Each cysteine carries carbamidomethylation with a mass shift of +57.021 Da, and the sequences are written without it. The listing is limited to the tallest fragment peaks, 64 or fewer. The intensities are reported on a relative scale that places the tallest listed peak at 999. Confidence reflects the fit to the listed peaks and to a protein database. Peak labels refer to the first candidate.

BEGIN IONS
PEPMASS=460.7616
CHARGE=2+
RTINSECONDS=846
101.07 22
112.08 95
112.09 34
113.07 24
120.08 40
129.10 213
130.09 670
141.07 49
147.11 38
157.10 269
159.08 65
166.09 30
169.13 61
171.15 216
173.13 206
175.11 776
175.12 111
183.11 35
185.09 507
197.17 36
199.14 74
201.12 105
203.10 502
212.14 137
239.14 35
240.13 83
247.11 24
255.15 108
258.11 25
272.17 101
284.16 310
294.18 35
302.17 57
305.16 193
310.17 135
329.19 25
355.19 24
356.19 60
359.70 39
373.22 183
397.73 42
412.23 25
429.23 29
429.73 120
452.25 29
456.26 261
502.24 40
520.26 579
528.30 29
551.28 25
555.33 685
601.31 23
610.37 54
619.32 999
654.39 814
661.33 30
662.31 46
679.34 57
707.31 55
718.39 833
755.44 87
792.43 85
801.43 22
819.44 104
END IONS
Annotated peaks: 101.07 immonium Q | 120.08 immonium F | 129.10 y(1)-H2O | 130.09 y(1)-NH3 | 147.11 y(1) | 294.18 y(2) | 452.25 precursor-NH3^2+ | 551.28 y(4) | 661.33 y(5)-H2O | 662.31 y(5)-NH3 | 679.34 y(5) | 792.43 y(6)
Top hit: KIQEQFK
Certainty: 0.85
Other possibilities: another sequence or form (0.15)
PTMs: none; Precursor error: -4.4 ppm; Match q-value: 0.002

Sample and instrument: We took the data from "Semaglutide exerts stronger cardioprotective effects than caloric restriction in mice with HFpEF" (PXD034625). The origin of the sample is Mus musculus. Sample details: material: blood plasma. The protease used was trypsin. Peptide fragmentation: HCD.